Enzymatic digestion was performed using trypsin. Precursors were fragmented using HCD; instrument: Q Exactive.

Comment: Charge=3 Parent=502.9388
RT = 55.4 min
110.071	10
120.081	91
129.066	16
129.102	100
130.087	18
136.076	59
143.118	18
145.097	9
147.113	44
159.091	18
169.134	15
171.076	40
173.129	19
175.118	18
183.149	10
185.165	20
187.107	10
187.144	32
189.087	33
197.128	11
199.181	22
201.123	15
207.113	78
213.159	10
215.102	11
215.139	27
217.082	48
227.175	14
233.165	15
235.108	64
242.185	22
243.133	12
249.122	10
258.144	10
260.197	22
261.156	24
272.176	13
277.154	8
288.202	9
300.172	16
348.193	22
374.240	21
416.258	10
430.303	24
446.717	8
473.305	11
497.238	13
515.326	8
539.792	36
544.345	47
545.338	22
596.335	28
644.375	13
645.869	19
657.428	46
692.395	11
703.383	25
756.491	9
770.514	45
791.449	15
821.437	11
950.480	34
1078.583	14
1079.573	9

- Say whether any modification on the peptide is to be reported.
  None to report.

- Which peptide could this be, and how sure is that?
  TDVLKEEFDGLLK [very high, 99%]

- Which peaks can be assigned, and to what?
  120.081 -> immonium F; 129.102 -> y1-H2O; 130.087 -> y1-NH3; 147.113 -> y1; 187.144 -> y3++; 189.087 -> a2; 217.082 -> b2; 242.185 -> y2-H2O; 260.197 -> y2; 430.303 -> y4; 539.792 -> y9++; 596.335 -> y10++; 645.869 -> y11++; 692.395 -> y6; 703.383 -> y12++; 821.437 -> y7; 950.480 -> y8; 1078.583 -> y9

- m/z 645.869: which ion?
  m/z 645.869 is identified as y11++, representing the last 11 residues (VLKEEFDGLLK), charge 2+.

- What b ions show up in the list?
  b2.